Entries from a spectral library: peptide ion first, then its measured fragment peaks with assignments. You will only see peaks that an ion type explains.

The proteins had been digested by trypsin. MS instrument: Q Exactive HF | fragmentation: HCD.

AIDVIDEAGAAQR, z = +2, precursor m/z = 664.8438
101.071   0.016 [immonium Q]
102.055   0.015 [immonium E]
157.133   0.692 [a2]
158.092   0.020 [y1-NH3]
175.119   0.165 [y1]
185.128   0.343 [b2]
187.107   0.258 [int(DV-CO)]
200.102   0.016 [int(AQ)]
201.123   0.022 [int(ID-CO)]
215.103   0.140 [int(DV)]
229.118   0.062 [int(ID)]
245.078   0.018 [int(DE)]
300.155   1.000 [b3]
303.178   0.048 [y2]
316.114   0.020 [int(DEA)]
328.186   0.086 [int(IDV)]
357.185   0.017 [y3-NH3]
358.161   0.020 [int(IDE)]
371.227   0.268 [a4]
374.214   0.059 [y3]
399.224   0.295 [b4]
443.213   0.022 [int(DVID)]
445.252   0.066 [y4]
485.248   0.017 [y5-NH3]
502.274   0.297 [y5]
573.311   0.279 [y6]
684.340   0.053 [y7-H2O]
702.350   0.316 [y7]
799.366   0.025 [y8-H2O]
817.378   0.794 [y8]
930.463   0.688 [y9]
1029.528   0.162 [y10]
1144.560   0.353 [y11]
Probability correct: 0.99

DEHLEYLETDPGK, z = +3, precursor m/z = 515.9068
102.055   0.206 [immonium E]
110.072   0.075 [immonium H]
129.102   0.278 [y1-H2O]
130.086   0.071 [y1-NH3]
136.076   0.619 [immonium Y]
147.112   0.245 [y1]
187.108   0.069 [y2-NH3]
204.134   0.135 [y2]
217.080   0.043 [a2]
301.188   1.000 [y3]
382.134   0.143 [b3]
495.218   0.148 [b4]
624.261   0.414 [b5]
628.293   0.071 [y6-H2O]
646.301   0.198 [y6]
787.318   0.283 [b6]
900.408   0.046 [b7]
Probability correct: 0.99

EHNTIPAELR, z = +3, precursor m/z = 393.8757
102.055   0.061 [a1]
110.071   0.083 [immonium H]
141.102   0.090 [int(PA-CO)]
158.092   0.053 [y1-NH3]
169.097   0.086 [int(PA)]
175.119   0.302 [y1]
183.149   0.066 [int(IP-CO)]
211.143   0.044 [int(IP)]
216.097   0.076 [int(NT)]
249.098   0.155 [b2-H2O]
267.108   0.273 [b2]
271.175   0.038 [y2-NH3]
288.203   0.448 [y2]
293.171   0.345 [y5(2+)]
298.139   0.120 [int(PAE)]
329.179   0.063 [int(NTI)]
363.139   0.137 [b3-H2O]
381.151   0.251 [b3]
417.244   0.110 [y3]
426.233   0.175 [int(NTIP)]
464.188   0.245 [b4-H2O]
482.199   0.375 [b4]
488.284   0.256 [y4]
568.310   0.066 [y5-NH3]
585.334   1.000 [y5]
Probability correct: 0.99